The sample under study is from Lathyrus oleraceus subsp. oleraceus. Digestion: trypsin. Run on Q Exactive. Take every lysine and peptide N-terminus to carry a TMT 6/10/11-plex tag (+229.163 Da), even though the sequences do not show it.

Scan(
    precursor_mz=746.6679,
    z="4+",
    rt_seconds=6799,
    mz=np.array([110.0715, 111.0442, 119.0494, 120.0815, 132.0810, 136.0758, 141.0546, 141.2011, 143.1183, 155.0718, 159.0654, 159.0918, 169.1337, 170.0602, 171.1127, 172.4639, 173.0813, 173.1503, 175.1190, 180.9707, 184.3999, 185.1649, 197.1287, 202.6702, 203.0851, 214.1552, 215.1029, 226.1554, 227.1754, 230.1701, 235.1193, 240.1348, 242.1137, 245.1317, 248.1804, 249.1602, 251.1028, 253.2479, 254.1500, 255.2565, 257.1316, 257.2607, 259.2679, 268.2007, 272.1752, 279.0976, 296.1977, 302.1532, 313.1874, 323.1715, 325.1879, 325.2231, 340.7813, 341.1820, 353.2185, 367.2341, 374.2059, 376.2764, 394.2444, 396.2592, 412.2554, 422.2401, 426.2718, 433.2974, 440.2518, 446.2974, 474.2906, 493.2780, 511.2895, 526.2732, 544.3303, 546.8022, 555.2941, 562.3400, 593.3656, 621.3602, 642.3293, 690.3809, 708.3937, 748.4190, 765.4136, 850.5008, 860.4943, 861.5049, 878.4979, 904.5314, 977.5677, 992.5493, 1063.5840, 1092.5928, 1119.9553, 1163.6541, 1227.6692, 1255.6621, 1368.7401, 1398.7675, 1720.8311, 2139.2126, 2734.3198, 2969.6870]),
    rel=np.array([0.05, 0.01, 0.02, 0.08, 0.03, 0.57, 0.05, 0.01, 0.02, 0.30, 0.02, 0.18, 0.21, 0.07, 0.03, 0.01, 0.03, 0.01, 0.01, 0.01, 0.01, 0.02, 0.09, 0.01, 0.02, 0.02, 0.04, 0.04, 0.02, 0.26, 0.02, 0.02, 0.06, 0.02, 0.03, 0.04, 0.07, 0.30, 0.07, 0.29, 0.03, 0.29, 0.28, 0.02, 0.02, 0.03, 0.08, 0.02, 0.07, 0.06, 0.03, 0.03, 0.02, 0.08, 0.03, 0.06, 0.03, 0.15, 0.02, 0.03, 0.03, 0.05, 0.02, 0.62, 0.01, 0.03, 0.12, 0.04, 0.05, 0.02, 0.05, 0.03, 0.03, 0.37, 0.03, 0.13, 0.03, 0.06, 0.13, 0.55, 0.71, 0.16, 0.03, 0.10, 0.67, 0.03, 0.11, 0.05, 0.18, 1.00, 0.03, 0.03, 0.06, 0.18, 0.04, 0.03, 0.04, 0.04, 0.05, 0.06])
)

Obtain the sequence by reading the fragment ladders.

The neutral mass of the precursor (m/z 746.6679, 4+) is 2982.642 Da.

y series, C-terminal residue first, counted from water plus a proton (19.018):
y1 376.2764: +357.2586 = K(+229.16)
y2 433.2974: +57.0210 = G
y3 562.3400: +129.0426 = E
y4 748.4190: +186.0790 = W
y5 861.5049: +113.0859 = L/I
y6 992.5493: +131.0444 = M
y7 1063.5840: +71.0347 = A
From the last y ion to the whole peptide (MH+): 1920.07 = an open gap

Here is the b series, read from the N-terminus and starting from a proton (1.007):
b2 474.2906: +473.2833 = a gap consistent with F + P, or L/I + M, after taking off the terminal +229.16
b3 621.3602: +147.0696 = F
b4 708.3937: +87.0335 = S
b5 765.4136: +57.0199 = G
b6 878.4979: +113.0843 = L/I
b7 977.5677: +99.0698 = V
b8 1092.5928: +115.0251 = D
b9 1255.6621: +163.0693 = Y
b10 1368.7401: +113.0780 = L/I

b 1368.7401 plus y 1063.5840 differs from the neutral mass plus two protons by 552.33 = an open gap

These singly charged ions give only part of the sequence: (473.2833 Da)FSGLVDYL(552.33 Da)AMLWEGK. L stands for leucine or isoleucine, which have the same mass.

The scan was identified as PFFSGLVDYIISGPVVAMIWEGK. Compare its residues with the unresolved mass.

- [TMT6plex]-PF: calculated 473.284, observed 473.2833
- ISGPVV: calculated 552.327, observed 552.33
The peptide's calculated mass is 2982.633 Da.

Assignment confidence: high, 99%
Labelled peaks:
1092.5928: b8
765.4136: b5
878.4979: b6
433.2974: y2
136.0758: Imm-Y
748.4190: y4
562.3400: y3
230.1701: tag ion
169.1337: internal PV-CO
159.0918: Imm-W
1255.6621: b9
1063.5840: y7
850.5008: a6
376.2764: y1
708.3937: b4
621.3602: b3
474.2906: b2
977.5677: b7
861.5049: y5
197.1287: internal PV
296.1977: internal PVV
341.1820: internal SGPV
120.0815: Imm-F
251.1028: internal DY-CO
254.1500: internal GPV
242.1137: internal SGP
367.2341: internal PVVA
690.3809: b4-H2O
1227.6692: a9
544.3303: y3-H2O
992.5493: y6
215.1029: internal VD
1368.7401: b10
171.1127: internal GL
1398.7675: y11-NH3
353.2185: internal GPVV
446.2974: a2
279.0976: internal DY
593.3656: a3
860.4943: b6-H2O
302.1532: internal VAM
245.1317: internal MI
143.1183: internal GL-CO
203.0851: internal AM
227.1754: internal II